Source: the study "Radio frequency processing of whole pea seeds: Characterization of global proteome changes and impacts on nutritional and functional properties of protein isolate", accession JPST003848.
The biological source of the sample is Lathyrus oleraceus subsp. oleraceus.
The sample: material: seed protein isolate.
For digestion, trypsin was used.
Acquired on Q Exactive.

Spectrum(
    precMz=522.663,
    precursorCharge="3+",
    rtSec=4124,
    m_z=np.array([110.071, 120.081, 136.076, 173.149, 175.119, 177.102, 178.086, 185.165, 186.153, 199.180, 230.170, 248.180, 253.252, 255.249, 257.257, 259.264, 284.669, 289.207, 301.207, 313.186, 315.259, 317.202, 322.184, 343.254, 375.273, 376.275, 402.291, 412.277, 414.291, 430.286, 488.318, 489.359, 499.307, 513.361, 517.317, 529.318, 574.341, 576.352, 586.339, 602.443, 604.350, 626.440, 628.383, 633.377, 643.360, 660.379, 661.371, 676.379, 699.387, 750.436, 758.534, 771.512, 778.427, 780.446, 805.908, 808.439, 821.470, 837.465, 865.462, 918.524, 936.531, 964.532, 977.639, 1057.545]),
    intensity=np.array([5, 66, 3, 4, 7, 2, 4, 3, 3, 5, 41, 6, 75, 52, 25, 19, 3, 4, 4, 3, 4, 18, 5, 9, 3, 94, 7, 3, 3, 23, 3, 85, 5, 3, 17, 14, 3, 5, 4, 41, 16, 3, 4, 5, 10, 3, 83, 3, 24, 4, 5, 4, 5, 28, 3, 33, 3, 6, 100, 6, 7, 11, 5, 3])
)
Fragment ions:
ion	m/z
y1 +K[TMT6plex]	376.275
y2 +L	489.359
y3 +L	602.443
y5 +GV	758.534
b1 +[TMT6plex]-S	317.202
b2 +I	430.286
b3 +S	517.317
b4 +S	604.350
b5 +G	661.371
b6 +F	808.439
b7 +G	865.462
b8 +V	964.532
b2-H2O	412.277
b3-H2O	499.307
b4-H2O	586.339
b5-H2O	643.360
a1	289.207
a2	402.291
a4	576.352
a5	633.377
a6	780.446
a7	837.465
a8	936.531
imm. F	120.081
tag ion	230.170
Suggested sequence: [TMT6plex]-SISSGFGVLLK[TMT6plex]
Estimated probability: 99%
Runners-up: none
Modified residues: a TMT 6/10/11-plex tag on the N-terminus and a TMT 6/10/11-plex tag on K11; Calculated monoisotopic mass: 1564.9594 Da; Share of listed intensity explained: 68%; Order not shown by the fragments: none